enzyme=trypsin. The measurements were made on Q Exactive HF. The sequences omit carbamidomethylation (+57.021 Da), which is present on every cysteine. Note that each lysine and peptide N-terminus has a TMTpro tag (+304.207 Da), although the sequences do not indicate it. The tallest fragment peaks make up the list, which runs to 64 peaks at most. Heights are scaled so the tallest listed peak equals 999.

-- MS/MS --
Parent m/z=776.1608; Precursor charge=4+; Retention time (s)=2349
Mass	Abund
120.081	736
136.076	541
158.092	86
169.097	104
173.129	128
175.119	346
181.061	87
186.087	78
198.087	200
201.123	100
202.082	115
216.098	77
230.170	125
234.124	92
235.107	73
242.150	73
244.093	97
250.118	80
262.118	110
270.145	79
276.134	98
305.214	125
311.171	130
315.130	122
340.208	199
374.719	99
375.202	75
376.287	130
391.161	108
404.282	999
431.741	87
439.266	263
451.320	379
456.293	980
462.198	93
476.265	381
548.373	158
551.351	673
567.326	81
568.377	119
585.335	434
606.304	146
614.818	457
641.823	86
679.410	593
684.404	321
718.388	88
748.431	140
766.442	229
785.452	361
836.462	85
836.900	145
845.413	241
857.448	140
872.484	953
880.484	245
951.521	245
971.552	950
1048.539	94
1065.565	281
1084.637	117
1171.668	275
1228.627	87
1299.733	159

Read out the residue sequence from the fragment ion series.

The precursor has m/z 776.1608 and charge 4+, which gives a neutral mass of 3100.614 Da.

y series (read from the C-terminus; start 19.018, water plus a proton):
y1 175.119: +156.101 = R
y? 456.293: +281.174 = an unassigned stretch
y? 585.335: +129.042 = E
y? 684.404: +99.069 = V
y? 785.452: +101.048 = T
y? 872.484: +87.032 = S
y? 971.552: +99.068 = V
y? 1084.637: +113.085 = L/I
y? 1171.668: +87.031 = S
y? 1299.733: +128.065 = Q
What is left from the last y ion to MH+: 1801.89 = an unassigned stretch

b ladder, starting at 1.007 for a proton, read from the N-terminus:
b1 404.282: +403.275 = V with the terminal +304.21
b2 551.351: +147.069 = F
b3 679.410: +128.059 = Q
b4 766.442: +87.032 = S
b5 880.484: +114.042 = N
b6 951.521: +71.037 = A
b7 1065.565: +114.044 = N
b8 1228.627: +163.062 = Y

Given the precursor mass, the b ion at 1228.627 and the y ion at 1299.733 break bonds that are 574.27 apart: an unassigned stretch

Result: VFQSNANY[gap 574.27]QSLVSTVE[gap 281.174]R, incomplete where a mass is shown. Leu and Ile weigh the same, so both are written L.

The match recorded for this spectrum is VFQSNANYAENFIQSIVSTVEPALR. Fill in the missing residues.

- AENFI: calculated 574.275, observed 574.27
- PAL: calculated 281.174, observed 281.174
The whole peptide comes to 3100.615 Da, against 3100.614 measured.

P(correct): 99%
Interpreted peaks: 120.081 -> imm F, 136.076 -> imm Y, 158.092 -> y1-17, 169.097 -> internal PA, 173.129 -> internal SI-28, 175.119 -> y1, 186.087 -> internal NA, 198.087 -> internal QS-18, 201.123 -> internal SI, 202.082 -> internal SN, 216.098 -> internal QS, 234.124 -> internal NF-28, 235.107 -> internal YA, 242.150 -> internal IQ, 244.093 -> internal EN, 262.118 -> internal NF, 276.134 -> internal FQ, 305.214 -> intact tag, 315.130 -> internal AEN, 375.202 -> internal NFI, 376.287 -> a1, 391.161 -> internal ENF, 404.282 -> b1, 439.266 -> y4-17, 456.293 -> y4, 462.198 -> internal AENF, 551.351 -> b2, 567.326 -> y5-18, 585.335 -> y5, 679.410 -> b3, 684.404 -> y6, 748.431 -> b4-18, 766.442 -> b4, 785.452 -> y7, 872.484 -> y8, 880.484 -> b5, 951.521 -> b6, 971.552 -> y9, 1048.539 -> b7-17, 1065.565 -> b7, 1084.637 -> y10, 1171.668 -> y11, 1228.627 -> b8, 1299.733 -> y12